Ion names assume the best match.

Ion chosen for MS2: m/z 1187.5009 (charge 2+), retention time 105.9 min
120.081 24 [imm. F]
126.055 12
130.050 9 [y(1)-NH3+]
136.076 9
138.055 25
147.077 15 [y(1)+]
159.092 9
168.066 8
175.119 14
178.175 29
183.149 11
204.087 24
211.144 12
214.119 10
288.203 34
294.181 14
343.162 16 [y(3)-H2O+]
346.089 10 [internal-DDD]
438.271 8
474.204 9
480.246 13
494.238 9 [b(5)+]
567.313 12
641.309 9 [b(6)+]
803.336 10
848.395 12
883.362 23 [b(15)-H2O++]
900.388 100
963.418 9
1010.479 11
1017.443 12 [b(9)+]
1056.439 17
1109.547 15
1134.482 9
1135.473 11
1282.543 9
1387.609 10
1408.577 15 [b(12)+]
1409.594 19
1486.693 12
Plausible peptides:
1. AVHADFFNDFEDLFDDDDVQ (0.90)
Mods: none; Molecular formula: C106H140N24O39; Precursor mass error: +6.9 ppm; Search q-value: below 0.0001; Protein: COP9 signalosome complex subunit 9 (Cops9, Q3U898); Residues: 38-57

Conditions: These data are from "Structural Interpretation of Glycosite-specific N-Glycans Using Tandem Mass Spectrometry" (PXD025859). Sample conditions: organism: Mus musculus; material: brain; treatment: untreated; extract: MAX glycopeptide enrichment. The proteins were cleaved with trypsin. Data were collected with HCD fragmentation on Orbitrap Fusion Lumos.